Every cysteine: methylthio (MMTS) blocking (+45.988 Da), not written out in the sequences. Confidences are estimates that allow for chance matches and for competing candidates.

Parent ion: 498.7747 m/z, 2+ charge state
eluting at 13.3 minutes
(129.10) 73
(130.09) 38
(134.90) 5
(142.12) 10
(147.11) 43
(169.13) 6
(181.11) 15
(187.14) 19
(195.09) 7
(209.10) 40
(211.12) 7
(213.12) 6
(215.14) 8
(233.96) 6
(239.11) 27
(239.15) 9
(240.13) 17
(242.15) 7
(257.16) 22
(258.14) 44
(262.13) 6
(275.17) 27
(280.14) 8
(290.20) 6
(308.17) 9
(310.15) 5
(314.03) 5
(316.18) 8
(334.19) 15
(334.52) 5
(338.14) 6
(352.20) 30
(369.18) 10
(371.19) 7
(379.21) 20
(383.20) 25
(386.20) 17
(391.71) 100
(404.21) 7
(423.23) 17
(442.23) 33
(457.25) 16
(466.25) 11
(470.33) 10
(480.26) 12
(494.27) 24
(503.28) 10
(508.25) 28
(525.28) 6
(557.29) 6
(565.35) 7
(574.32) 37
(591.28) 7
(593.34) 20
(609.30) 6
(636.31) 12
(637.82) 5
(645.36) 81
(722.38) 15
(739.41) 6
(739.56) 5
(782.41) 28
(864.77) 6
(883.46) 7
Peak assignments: y1 +K (147.11), y2 +Q (275.17), y3 +E (404.21), y4 +V (503.28), y5 +A (574.32), y6 +A (645.36), y7 +H (782.41), y7^2 (391.71), y8 +T (883.46), y8^2 (442.23), b2 +LT (215.14), b3 +H (352.20), b4 +A (423.23), b5 +A (494.27), b6 +V (593.34), b7 +E (722.38), y1-18 (129.10), y1-17 (130.09), y2-18 (257.16), y2-17 (258.14), y3-18 (386.20), y5-17 (557.29), y7-17^2 (383.20), b3-18 (334.19), a2 (187.14), a6 (565.35), int(HA-28) (181.11), int(HA) (209.10), int(TH-28) (211.12), int(TH) (239.11), int(AAV) (242.15), int(HAA) (280.14), int(THA) (310.15), int(AAVE) (371.19), int(HAAV) (379.21)
Proposed peptide: LTHAAVEQK
Certainty: confident, 99%
PTMs: none
Calculated monoisotopic mass: 995.5400 Da
Mass error: -5.2 ppm
Cleavages seen: 8 of 8
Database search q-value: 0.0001
Protein: UspA domain-containing protein (AXG93_3817s1360, A0A176W1T9)
Position in protein: 261-269
Protein's organism: Marchantia polymorpha
Precursor neutral mass: 995.535 Da
Order taken from the database: none

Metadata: Biological source: Marchantia polymorpha. Peptides were produced with trypsin as the protease. Run on Orbitrap Exploris 480, fragmented with HCD.